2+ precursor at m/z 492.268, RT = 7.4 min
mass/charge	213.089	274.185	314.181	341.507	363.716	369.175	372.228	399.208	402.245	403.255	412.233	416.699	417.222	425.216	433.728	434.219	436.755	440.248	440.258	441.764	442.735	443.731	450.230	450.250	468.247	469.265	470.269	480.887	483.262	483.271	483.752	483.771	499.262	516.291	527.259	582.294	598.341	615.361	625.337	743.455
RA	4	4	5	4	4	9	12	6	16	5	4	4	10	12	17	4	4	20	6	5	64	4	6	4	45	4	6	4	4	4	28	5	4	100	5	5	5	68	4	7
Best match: [-17.0265]-QEKVNQRV 0.99
Mods: cyclisation to pyroglutamate on the N-terminus; Monoisotopic mass: 982.5196 Da; Backbone bonds with an ion: 7 of 7; Species: Mus musculus; Neutral mass: 982.521 Da
Peak annotations: a(2) 213.09 | y(2) 274.19 | y(6)-NH3++ 363.72 | b(3) 369.18 | y(6)++ 372.23 | y(3) 402.25 | b(7)-NH3++ 425.22 | b(7)++ 433.73 | y(7)++ 436.76 | a(4) 440.25 | b(4)-H2O 450.23 | b(4) 468.25 | parent-H2O++ 483.26 | parent-NH3++ 483.75 | y(4)-NH3 499.26 | y(4) 516.29 | b(5) 582.29 | y(5)-NH3 598.34 | y(5) 615.36 | y(6) 743.46

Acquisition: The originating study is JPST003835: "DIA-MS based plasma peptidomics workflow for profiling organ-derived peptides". Origin (species): Mus musculus. The sample: material: plasma; extract: endogenous peptide extract. The analysis was done without digesting the sample with a protease. Which instrument? timsTOF HT.